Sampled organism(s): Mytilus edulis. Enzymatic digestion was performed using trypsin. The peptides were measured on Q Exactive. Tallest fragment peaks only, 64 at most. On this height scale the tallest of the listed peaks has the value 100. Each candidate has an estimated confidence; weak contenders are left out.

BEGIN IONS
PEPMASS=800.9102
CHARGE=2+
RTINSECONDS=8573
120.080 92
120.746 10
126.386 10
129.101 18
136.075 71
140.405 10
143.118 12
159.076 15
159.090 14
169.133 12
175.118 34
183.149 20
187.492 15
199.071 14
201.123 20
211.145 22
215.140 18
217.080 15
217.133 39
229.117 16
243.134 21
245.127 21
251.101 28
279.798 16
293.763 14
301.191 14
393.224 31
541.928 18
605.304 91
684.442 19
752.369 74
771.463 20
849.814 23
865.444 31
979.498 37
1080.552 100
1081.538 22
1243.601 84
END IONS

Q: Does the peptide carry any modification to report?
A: No modification to report.

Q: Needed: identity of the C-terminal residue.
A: Arginine (R).

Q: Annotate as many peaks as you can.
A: 175.118 = y1 +R, 393.224 = y3 +AF, 605.304 = y5 +PD, 752.369 = y6 +F, 865.444 = y7 +L, 979.498 = y8 +N, 1080.552 = y9 +T, 1243.601 = y10 +Y, 211.145 = b2 +LP, 183.149 = a2, 217.133 = int PF-CO, 245.127 = int PF, 120.080 = immonium F, 136.075 = immonium Y

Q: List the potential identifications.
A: LPFYTNLFPDAFR
Reliability: 99%

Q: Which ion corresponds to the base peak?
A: For m/z 1080.552, the assignment is y9: the last 9 residues (TNLFPDAFR), charge 1+.

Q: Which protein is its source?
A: E3 ubiquitin-protein ligase MARCHF5 (MEDL_59916, A0A8S3UPK2), residues 181 to 193.

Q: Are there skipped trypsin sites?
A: The peptide contains none.

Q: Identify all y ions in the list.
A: y1, y3, y5, y6, y7, y8, y9 and y10.